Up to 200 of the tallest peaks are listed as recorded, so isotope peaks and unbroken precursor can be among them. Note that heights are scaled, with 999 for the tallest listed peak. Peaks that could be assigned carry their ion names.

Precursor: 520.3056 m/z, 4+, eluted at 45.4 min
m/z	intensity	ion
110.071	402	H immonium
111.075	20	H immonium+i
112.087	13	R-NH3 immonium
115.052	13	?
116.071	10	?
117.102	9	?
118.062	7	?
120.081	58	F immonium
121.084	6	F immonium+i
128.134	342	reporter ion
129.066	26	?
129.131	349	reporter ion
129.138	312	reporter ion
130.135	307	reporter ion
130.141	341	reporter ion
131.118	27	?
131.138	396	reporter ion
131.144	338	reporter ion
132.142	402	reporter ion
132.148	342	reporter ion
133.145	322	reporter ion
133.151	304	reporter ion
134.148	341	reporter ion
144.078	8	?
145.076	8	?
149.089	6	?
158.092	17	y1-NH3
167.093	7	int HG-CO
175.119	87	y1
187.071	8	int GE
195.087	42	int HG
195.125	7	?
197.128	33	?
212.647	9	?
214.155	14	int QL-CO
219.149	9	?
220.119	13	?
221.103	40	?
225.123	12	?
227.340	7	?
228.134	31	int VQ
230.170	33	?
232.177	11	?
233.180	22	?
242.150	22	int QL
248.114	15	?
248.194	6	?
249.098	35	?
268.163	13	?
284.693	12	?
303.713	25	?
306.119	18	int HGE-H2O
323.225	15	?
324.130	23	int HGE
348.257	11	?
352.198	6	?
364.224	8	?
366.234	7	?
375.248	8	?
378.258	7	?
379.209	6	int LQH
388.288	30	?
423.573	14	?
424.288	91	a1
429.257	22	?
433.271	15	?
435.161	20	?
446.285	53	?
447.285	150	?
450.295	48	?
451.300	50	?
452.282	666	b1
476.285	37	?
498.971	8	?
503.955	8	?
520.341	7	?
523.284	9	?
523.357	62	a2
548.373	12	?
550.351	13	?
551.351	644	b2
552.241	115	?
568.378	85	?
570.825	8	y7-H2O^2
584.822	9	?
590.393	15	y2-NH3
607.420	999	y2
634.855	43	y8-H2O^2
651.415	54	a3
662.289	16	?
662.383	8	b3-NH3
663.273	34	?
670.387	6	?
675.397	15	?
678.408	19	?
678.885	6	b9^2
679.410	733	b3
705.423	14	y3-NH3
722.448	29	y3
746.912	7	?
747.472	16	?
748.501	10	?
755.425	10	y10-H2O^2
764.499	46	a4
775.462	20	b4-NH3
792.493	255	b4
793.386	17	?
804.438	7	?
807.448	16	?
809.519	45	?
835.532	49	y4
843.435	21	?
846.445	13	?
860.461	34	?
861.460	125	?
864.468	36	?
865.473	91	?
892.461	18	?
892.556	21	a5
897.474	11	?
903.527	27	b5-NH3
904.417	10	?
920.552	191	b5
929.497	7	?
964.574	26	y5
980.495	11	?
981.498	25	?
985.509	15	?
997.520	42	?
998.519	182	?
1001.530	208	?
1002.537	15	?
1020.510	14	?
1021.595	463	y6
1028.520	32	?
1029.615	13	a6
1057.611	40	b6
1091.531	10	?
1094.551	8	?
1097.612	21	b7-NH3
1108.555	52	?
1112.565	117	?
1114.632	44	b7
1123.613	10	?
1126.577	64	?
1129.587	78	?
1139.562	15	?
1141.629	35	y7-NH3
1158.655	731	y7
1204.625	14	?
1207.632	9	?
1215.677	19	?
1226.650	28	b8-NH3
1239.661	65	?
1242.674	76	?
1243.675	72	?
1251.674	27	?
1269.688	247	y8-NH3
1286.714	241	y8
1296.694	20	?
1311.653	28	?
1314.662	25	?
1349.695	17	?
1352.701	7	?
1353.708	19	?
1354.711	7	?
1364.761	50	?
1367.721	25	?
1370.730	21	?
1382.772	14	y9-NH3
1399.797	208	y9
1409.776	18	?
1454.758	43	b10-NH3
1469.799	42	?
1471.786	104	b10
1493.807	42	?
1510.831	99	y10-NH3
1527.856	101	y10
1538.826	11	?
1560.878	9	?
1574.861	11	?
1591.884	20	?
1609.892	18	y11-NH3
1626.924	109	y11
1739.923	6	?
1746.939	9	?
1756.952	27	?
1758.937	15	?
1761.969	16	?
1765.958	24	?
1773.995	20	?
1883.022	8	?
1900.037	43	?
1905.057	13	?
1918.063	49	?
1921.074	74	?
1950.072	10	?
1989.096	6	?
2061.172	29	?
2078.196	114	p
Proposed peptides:
1) [TMTpro]-FVQLQHGEIDK[TMTpro]R (very high)
PTMs: a TMTpro tag on the N-terminus and a TMTpro tag on K11
Elemental formula: C81[13C]14H154N22[15N]4O25
Calculated mass: 2077.1930 Da
Mass error: +0.2 ppm
Explained intensity: 76%
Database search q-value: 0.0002
Protein: Cytoplasmic polyadenylation element binding protein 4 (Cpeb4, A0A0G2K3Y6)
Taxon: Rattus norvegicus
Precursor neutral mass: 2077.193 Da
Stretches of unproven order: none

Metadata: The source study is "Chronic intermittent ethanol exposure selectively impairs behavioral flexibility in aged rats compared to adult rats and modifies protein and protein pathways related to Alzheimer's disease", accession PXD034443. The biological source of the sample is Rattus norvegicus. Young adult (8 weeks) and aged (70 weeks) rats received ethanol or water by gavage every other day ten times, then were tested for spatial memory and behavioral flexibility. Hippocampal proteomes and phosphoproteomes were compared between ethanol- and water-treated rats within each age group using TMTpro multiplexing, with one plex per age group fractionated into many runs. The sample: material: hippocampus; time: aged (70 weeks old at start); tmt mix: ethanol gavage and water gavage rats; fraction: 11. The digestion used trypsin. Measured on Q Exactive HF.